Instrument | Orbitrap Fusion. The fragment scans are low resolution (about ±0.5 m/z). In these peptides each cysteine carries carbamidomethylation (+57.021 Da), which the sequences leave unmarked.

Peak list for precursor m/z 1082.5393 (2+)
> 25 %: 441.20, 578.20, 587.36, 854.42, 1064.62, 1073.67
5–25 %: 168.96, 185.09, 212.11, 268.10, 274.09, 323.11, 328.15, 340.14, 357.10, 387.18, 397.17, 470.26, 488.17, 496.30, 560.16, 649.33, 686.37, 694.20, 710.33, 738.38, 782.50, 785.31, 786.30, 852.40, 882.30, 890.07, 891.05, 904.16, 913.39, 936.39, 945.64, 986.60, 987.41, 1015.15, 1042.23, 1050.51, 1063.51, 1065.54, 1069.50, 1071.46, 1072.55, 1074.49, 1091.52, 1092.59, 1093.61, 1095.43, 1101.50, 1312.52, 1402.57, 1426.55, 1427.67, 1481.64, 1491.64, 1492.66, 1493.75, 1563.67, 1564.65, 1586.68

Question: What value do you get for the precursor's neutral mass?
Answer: A neutral mass of 2163.064 Da follows from (m/z − 1.00728) × 2.

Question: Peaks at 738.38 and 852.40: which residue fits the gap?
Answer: Gap: 114.02 | Match: asparagine (N) | Residue mass: 114.04

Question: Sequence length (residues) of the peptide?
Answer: 19 residues long.

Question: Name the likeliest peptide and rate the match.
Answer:
1) LCLTLHNNEGSYLAHTQGK(+8.01), probability 99%

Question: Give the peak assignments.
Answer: 212.11 (y2), 274.09 (b2), 323.11 (y3-NH3), 340.14 (y3), 387.18 (b3), 441.20 (y4), 470.26 (b4-H2O), 488.17 (b4), 578.20 (y5), 649.33 (y6), 710.33 (a6), 738.38 (b6), 782.50 (y14++), 852.40 (b7), 1069.50 (y10), 1073.67 (p-H2O++), 1095.43 (b9), 1312.52 (y12), 1402.57 (b12), 1426.55 (y13), 1427.67 (y13 M+1), 1563.67 (y14), 1564.65 (y14 M+1), 1586.68 (b14)

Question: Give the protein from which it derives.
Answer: Splicing factor 3A subunit 2 (SF3A2, Q15428), residues 58 to 76.

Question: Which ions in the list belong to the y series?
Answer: y2, y3, y4, y5, y6, y10, y12, y13 and y14.

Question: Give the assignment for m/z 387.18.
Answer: mz=387.18; ion=b3; description=the first 3 residues (LCL), charge 1+